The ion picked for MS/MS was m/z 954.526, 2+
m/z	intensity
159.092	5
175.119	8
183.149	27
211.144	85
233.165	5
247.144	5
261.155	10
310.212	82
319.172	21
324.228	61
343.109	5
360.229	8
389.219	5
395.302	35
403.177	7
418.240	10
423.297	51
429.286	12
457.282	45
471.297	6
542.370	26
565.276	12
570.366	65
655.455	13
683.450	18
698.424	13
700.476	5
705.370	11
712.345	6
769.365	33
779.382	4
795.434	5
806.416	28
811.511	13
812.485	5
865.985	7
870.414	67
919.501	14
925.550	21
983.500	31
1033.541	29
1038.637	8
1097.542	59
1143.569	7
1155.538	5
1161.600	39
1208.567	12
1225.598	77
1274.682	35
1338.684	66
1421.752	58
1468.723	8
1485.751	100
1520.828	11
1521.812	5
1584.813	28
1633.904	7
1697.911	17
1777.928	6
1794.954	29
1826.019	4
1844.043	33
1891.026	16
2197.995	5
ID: IPLVFLQNITGFM(+15.99)VGSR
How sure: 99%
Lower-ranked matches: n/a
Molecular formula: C88H142N22O23S
Intensity explained: 90%
Bond coverage: 15 of 16
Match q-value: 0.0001
Neutral mass: 1907.037 Da
Residues whose order the peaks leave open: G15-S16
Explained peaks:
175.119 y1+
183.149 a2+
211.144 b2+
247.144 VF internal
310.212 PLV internal
319.172 y3+
324.228 b3+
360.229 LVF internal
389.219 FLQ internal
395.302 a4+
418.240 y4+
423.297 b4+
457.282 PLVF internal
542.370 a5+
565.276 y5+
570.366 b5+
655.455 a6+
683.450 b6+
698.424 PLVFLQ internal
705.370 y7-CH4SO+
712.345 y6+
769.365 y7+
806.416 y8-CH4SO+
811.511 b7+
870.414 y8+
919.501 y9-CH4SO+
925.550 b8+
983.500 y9+
1033.541 y10-CH4SO+
1038.637 b9+
1097.542 y10+
1161.600 y11-CH4SO+
1208.567 y11-NH3+
1225.598 y11+
1274.682 y12-CH4SO+
1338.684 y12+
1421.752 y13-CH4SO+
1468.723 y13-NH3+
1485.751 y13+
1520.828 y14-CH4SO+
1584.813 y14+
1633.904 y15-CH4SO+
1697.911 y15+
1777.928 y16-NH3+
1794.954 y16+

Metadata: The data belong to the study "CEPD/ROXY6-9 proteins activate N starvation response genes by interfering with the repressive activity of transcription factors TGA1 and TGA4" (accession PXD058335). Sample source (organism): Arabidopsis thaliana. Recorded for this sample: strain: Col-0; material: root; treatment: biotin 150 µM, 1 h; extract: streptavidin pull-down of biotinylated proteins. Proteins were subjected to digestion with trypsin. The experiment used Q Exactive HF as its mass spectrometer. Fragments with a clear isotope pattern were recalculated as singly charged ions.